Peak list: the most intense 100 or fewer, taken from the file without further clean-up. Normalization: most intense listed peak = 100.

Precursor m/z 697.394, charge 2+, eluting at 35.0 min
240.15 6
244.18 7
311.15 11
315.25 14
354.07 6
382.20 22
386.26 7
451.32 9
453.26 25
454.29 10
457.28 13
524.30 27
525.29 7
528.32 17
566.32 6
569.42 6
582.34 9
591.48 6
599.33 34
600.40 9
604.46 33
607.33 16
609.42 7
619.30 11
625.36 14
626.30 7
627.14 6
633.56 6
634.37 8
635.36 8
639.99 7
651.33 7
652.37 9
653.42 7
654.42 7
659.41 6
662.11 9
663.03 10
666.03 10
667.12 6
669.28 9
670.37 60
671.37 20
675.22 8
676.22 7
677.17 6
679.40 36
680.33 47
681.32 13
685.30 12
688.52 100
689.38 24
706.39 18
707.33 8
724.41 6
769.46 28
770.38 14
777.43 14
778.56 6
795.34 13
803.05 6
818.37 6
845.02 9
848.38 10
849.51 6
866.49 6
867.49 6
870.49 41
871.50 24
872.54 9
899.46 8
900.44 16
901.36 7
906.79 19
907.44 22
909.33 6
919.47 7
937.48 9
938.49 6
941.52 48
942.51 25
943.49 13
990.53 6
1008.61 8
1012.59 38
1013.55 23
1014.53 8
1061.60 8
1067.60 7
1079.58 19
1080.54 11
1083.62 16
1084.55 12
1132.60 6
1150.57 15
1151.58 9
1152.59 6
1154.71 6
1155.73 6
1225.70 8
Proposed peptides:
1. PAAAAAATVAAAAAAPK (0.99)
Elemental formula: C61H104N18O19
Theoretical neutral mass: 1392.7725 Da
Share of listed intensity explained: 67%
From protein: NAD(P)-binding domain-containing protein (CHLRE_06g269050v5, A0A2K3DN68)
Protein's organism: Chlamydomonas reinhardtii
Neutral mass: 1392.773 Da
Stretches of unproven order: P1-A2, P16-K17
Labelled peaks:
- 688.52: parent-18^2
- 670.37: y8
- 941.52: y11
- 870.49: y10
- 1012.59: y12
- 599.33: y7
- 604.46: y15-18^2
- 769.46: y9
- 524.30: b7
- 453.26: b6
- 942.51: y11 isotope
- 871.50: y10 isotope
- 1013.55: y12 isotope
- 382.20: b5
- 671.37: y8 isotope
- 1079.58: b14
- 706.39: b9-18
- 528.32: y6
- 1083.62: y13
- 607.33: b8-18
- 1150.57: b15
- 770.38: y9 isotope
- 315.25: y3
- 777.43: b10-18
- 625.36: b8
- 795.34: b10
- 457.28: y5
- 1084.55: y13 isotope
- 1080.54: b14 isotope
- 311.15: b4
- 848.38: b11-18
- 454.29: b6 isotope
- 582.34: y7-17
- 937.48: b12
- 600.40: y7 isotope
- 1151.58: b15 isotope
- 1225.70: y15
- 707.33: b9-18 isotope
- 1008.61: b13
- 1061.60: b14-18
- 525.29: b7 isotope
- 919.47: b12-18
- 386.26: y4
- 244.18: y2
- 626.30: b8 isotope
- 778.56: b10-18 isotope
- 938.49: b12 isotope
- 866.49: b11
- 240.15: b3
- 1154.71: y14
- 849.51: b11-18 isotope
- 990.53: b13-18
- 1132.60: b15-18
- 724.41: b9

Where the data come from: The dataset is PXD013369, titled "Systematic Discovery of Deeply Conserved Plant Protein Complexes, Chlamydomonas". The sample was prepared from Chlamydomonas reinhardtii. Digestion of the proteins employed trypsin. The fragments were produced by CID. Expect fragment mass errors of up to 0.5 m/z.